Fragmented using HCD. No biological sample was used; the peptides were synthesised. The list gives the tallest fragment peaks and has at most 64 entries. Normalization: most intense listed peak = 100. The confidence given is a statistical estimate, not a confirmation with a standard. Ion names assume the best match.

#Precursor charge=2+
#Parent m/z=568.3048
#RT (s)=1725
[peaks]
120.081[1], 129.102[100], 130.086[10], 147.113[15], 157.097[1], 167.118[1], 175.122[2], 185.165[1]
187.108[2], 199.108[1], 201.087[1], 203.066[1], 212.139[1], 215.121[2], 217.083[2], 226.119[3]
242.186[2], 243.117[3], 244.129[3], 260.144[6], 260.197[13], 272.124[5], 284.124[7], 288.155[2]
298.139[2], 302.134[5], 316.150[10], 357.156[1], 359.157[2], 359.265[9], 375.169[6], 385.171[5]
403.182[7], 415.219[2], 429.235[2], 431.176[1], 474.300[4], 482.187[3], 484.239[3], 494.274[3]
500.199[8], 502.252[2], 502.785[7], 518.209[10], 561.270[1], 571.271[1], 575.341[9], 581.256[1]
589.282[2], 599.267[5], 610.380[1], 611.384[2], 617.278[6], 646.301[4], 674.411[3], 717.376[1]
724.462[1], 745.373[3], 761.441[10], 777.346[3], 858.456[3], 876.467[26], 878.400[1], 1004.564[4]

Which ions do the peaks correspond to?
y1-H2O	129.102
y1-NH3	130.086
y1	147.113
y2-H2O	242.186
b2-NH3	243.117
b2	260.144
y2	260.197
internal DSV-H2O	284.124
internal SVT	288.155
internal VTD-H2O	298.139
internal DSV	302.134
internal VTD	316.150
b3-H2O	357.156
y3	359.265
b3	375.169
internal DSVT	403.182
internal VTDV	415.219
internal TDVL	429.235
y9-NH3++	494.274
y9++	502.785
b5	561.270
y5	575.341
y6	674.411
y7	761.441
b7	777.346
y8-H2O	858.456
y8	876.467
y9	1004.564

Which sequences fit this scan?
#1 MKDSVTDVLK: 99%